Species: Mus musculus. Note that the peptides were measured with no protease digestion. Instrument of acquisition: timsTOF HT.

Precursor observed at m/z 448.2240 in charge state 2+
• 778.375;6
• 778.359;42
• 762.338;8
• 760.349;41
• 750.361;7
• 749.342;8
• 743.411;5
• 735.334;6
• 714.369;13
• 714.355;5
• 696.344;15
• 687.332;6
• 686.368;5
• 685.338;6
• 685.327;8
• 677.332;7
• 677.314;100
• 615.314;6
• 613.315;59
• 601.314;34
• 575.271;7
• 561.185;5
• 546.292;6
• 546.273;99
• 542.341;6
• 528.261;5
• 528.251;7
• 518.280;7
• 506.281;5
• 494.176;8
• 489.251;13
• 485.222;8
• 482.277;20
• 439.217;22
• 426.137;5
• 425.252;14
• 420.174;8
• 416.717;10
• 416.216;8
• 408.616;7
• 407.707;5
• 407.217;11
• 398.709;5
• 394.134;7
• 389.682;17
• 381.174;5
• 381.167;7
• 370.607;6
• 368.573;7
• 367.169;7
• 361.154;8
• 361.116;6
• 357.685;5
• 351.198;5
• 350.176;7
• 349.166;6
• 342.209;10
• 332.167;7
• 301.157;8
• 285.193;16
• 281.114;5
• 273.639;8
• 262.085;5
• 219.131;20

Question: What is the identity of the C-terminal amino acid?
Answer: That is valine (V).

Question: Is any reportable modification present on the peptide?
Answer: Yes. To be listed: oxidation on M5.

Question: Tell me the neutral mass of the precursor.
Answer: 894.433 Da, the result of (m/z minus 1.00728) times 2.

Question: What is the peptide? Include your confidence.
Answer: {"KGVGM[Oxidation]GMTV": "99%"}

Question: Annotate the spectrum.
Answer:
219.131,y2
262.085,internal GM[Oxidation]G
273.639,b6^2
285.193,b3
332.167,y3-H2O
342.209,b4
350.176,y3
361.154,internal GVGM[Oxidation]
381.167,b8-NH3^2
389.682,b8^2
425.252,b5-CH4SO
439.217,precursor-H2O^2
482.277,b6-CH4SO
489.251,b5
518.280,a6
528.261,b6-H2O
546.273,b6
613.315,b7-CH4SO
677.314,b7
749.342,y8-H2O
750.361,a8
760.349,b8-H2O
778.359,b8

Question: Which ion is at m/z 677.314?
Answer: The peak at m/z 677.314 is the ion b7, which here means the first 7 residues (KGVGMGM), charge 1+.

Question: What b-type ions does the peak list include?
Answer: b3, b4, b5, b6, b7 and b8.

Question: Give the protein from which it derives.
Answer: Heme-binding protein 1 (Hebp1, Q9R257), residues 72 to 80.